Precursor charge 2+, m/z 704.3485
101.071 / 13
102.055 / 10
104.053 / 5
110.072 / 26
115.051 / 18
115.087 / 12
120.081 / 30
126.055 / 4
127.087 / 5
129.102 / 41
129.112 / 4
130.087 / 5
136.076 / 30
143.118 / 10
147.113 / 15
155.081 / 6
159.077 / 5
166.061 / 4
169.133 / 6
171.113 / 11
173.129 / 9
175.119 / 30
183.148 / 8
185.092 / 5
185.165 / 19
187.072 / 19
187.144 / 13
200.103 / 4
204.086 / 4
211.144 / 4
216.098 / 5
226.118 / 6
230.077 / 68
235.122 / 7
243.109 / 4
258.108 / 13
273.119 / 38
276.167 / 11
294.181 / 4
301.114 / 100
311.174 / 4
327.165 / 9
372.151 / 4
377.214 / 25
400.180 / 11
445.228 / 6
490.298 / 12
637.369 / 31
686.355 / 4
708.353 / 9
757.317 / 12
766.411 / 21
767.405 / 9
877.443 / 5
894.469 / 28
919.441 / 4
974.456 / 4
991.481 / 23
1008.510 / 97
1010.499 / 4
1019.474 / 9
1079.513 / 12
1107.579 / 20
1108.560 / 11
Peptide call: [Carbamyl]-ADAVNQEFLTTR (prob. 0.99)
PTMs: carbamylation on the N-terminus
Theoretical neutral mass: 1406.6790 Da
Explained intensity: 66%
From protein: Desmin (DES, P17661)
Residues: 94-105
Protein's organism: Homo sapiens
Neutral mass: 1406.682 Da
Residues the ladder does not order: none
Labelled peaks: 101.071 is immonium Q; 102.055 is immonium E; 115.051 is b1; 120.081 is immonium F; 143.118 is internal-AV-CO; 159.077 is internal-DA-CO; 171.113 is internal-AV; 175.119 is y1; 187.072 is internal-DA; 230.077 is b2; 243.109 is internal-NQ; 258.108 is internal-QE; 273.119 is a3; 276.167 is y2; 301.114 is b3; 372.151 is internal-NQE; 377.214 is y3; 400.180 is b4; 490.298 is y4; 637.369 is y5; 766.411 is y6; 877.443 is y7-NH3; 894.469 is y7; 991.481 is y8-NH3; 1008.510 is y8; 1107.579 is y9

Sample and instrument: In terms of species, the sample is from Homo sapiens. Conditions of this sample: material: saphenous vein tissue; clinical group: normal saphenous vein; extract: 4 M guanidine hydrochloride extract. Fragmentation | HCD.